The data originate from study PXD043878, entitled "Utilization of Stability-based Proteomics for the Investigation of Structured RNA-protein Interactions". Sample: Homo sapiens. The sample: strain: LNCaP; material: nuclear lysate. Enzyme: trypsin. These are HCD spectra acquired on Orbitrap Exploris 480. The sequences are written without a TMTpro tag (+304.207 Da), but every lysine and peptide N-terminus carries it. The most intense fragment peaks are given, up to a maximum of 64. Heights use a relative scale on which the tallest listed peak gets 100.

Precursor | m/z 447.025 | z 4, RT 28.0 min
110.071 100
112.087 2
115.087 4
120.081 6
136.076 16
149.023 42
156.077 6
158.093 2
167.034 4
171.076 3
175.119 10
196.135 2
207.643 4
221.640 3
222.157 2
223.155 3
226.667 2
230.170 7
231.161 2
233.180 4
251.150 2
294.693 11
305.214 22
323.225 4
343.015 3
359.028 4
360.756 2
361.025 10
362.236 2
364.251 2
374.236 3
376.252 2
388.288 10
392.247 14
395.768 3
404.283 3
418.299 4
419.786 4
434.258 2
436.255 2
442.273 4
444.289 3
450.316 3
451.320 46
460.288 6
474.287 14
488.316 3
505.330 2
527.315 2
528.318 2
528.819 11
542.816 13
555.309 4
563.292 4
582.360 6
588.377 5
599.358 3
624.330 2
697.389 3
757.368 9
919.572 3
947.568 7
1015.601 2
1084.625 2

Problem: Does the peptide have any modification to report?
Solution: The answer is no.

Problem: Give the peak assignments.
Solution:
- imm H, 110.071
- y(1), 451.320
- tag ion, 305.214
- b(5) 2+, 474.287
- b(6) 2+, 542.816
- y(2) 2+, 294.693
- b(5), 947.568
- y(2), 588.377
- a(5), 919.572
- internal-HI-CO, 223.155
- b(7) 2+, 599.358
- imm R-NH3, 112.087
- b(1) 2+, 231.161
- b(6), 1084.625
- internal-HI, 251.150

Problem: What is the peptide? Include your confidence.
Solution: RILMEHIHK [confident]

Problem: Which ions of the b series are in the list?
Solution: b1, b5, b6 and b7.

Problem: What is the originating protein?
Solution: Large ribosomal subunit protein eL19 (RPL19, P84098), residues 136 to 144.

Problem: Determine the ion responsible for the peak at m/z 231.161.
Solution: Assignment for m/z 231.161: b(1) 2+, i.e. the first residue (R), charge 2+.